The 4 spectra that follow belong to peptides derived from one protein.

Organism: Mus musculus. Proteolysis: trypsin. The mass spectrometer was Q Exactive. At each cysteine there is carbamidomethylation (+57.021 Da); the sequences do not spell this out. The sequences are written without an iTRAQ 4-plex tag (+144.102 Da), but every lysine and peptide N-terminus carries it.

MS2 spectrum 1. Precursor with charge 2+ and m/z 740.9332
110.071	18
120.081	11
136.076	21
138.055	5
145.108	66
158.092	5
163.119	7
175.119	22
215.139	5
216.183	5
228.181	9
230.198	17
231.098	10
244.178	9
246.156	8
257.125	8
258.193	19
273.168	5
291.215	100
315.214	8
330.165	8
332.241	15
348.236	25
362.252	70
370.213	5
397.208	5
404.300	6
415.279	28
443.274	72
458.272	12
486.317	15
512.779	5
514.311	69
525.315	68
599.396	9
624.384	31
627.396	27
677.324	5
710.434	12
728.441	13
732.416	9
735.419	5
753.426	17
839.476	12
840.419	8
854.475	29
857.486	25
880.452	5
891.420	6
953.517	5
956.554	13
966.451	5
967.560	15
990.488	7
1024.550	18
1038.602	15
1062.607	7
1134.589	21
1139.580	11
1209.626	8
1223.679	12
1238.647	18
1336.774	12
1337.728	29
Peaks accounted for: 136.076 is immonium Y, 145.108 is tag ion, 215.139 is internal LT, 230.198 is a1, 231.098 is internal TE, 257.125 is internal GQA, 258.193 is b1, 291.215 is y1, 315.214 is b2, 330.165 is internal TEV, 362.252 is y2, 415.279 is a3, 443.274 is b3, 486.317 is a4, 514.311 is b4, 525.315 is y3, 599.396 is a5, 624.384 is y4, 627.396 is b5, 710.434 is b6-H2O, 728.441 is b6, 732.416 is parent-NH3++, 735.419 is y5-H2O, 753.426 is y5, 839.476 is b7-H2O, 854.475 is y6, 857.486 is b7, 956.554 is b8, 967.560 is y7, 1038.602 is y8, 1223.679 is y10
Possible sequences:
#1 LGQALTEVYAK	near certain

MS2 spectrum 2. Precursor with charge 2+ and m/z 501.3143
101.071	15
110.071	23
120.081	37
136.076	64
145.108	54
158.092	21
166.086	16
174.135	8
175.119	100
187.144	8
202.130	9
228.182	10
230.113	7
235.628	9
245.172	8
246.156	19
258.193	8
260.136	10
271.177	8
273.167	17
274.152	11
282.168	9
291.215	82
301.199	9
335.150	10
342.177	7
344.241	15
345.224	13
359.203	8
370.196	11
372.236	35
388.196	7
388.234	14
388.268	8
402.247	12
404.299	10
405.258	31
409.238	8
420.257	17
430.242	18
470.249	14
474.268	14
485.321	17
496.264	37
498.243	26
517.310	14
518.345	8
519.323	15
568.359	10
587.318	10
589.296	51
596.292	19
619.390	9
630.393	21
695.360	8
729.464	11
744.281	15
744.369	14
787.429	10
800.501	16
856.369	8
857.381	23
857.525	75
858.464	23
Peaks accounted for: 101.071 is immonium Q, 145.108 is tag ion, 158.092 is y1-NH3, 174.135 is a1, 175.119 is y1, 202.130 is b1, 245.172 is a2, 271.177 is y2-NH3, 273.167 is b2, 344.241 is a3, 372.236 is b3, 485.321 is b4, 517.310 is y4, 568.359 is b5-H2O, 630.393 is y5, 729.464 is y6, 800.501 is y7
Possible sequences:
#1 GAVITQIR	near certain

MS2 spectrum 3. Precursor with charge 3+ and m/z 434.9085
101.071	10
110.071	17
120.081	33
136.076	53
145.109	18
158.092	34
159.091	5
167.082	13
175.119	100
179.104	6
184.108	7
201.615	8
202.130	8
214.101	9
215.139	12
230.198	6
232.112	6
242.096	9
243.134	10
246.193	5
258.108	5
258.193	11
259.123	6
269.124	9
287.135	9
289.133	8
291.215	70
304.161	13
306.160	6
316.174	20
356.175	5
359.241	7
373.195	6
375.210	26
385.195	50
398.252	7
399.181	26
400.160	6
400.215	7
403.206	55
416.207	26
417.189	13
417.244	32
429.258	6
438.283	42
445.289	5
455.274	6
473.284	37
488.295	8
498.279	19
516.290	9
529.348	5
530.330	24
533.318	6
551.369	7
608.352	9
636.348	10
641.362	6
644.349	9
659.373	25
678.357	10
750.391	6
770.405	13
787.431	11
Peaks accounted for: 101.071 is immonium Q, 145.109 is tag ion, 158.092 is y1-NH3, 175.119 is y1, 202.130 is b1, 215.139 is internal EI-CO, 243.134 is internal EI, 258.108 is internal QE, 287.135 is y2-NH3, 304.161 is y2, 316.174 is b2, 375.210 is a3, 385.195 is b3-H2O, 400.215 is y3-NH3, 403.206 is b3, 417.244 is y3, 488.295 is a4, 498.279 is b4-H2O, 516.290 is b4, 530.330 is y4, 641.362 is y5-H2O, 644.349 is b5, 659.373 is y5, 770.405 is y6-NH3, 787.431 is y6
Possible sequences:
#1 GNSLQEILER	near certain

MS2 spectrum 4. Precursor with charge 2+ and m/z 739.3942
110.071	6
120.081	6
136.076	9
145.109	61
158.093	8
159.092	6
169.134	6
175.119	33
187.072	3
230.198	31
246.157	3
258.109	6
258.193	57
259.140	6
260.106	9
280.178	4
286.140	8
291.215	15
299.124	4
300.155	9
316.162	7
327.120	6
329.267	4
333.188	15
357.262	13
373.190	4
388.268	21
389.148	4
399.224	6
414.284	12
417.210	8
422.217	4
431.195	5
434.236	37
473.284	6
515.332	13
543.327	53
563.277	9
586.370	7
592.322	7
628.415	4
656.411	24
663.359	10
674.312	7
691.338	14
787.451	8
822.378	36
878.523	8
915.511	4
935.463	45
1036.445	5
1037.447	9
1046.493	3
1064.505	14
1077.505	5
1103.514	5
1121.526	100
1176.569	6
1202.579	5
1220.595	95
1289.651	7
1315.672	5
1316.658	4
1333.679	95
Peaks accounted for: 145.109 is tag ion, 158.093 is y1-NH3, 175.119 is y1, 187.072 is internal GE, 230.198 is a1, 258.109 is internal QE, 258.193 is b1, 259.140 is y2-NH3, 260.106 is internal MQ, 286.140 is internal VGE, 300.155 is internal GEI, 316.162 is y3-NH3, 329.267 is a2, 333.188 is y3, 357.262 is b2, 373.190 is internal IMQ, 389.148 is internal MQE, 399.224 is internal VGEI, 414.284 is b3, 417.210 is y4-NH3, 431.195 is internal GEIM, 434.236 is y4, 515.332 is a4, 543.327 is b4, 563.277 is y5, 628.415 is a5, 656.411 is b5, 674.312 is y6-NH3, 691.338 is y6, 787.451 is b6, 822.378 is y7, 915.511 is b7, 935.463 is y8, 1046.493 is y9-H2O, 1064.505 is y9, 1103.514 is y10-H2O, 1121.526 is y10, 1202.579 is y11-H2O, 1220.595 is y11
Possible sequences:
#1 LVGEIMQETGTR	near certain

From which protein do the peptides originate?
Vigilin (Hdlbp, Q8VDJ3).

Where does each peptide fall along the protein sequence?
LVGEIMQETGTR (244-255), GNSLQEILER (315-324), LGQALTEVYAK (350-360), GAVITQIR (1072-1079).

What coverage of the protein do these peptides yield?
Residue count: 41 covered of 1268 total (3%).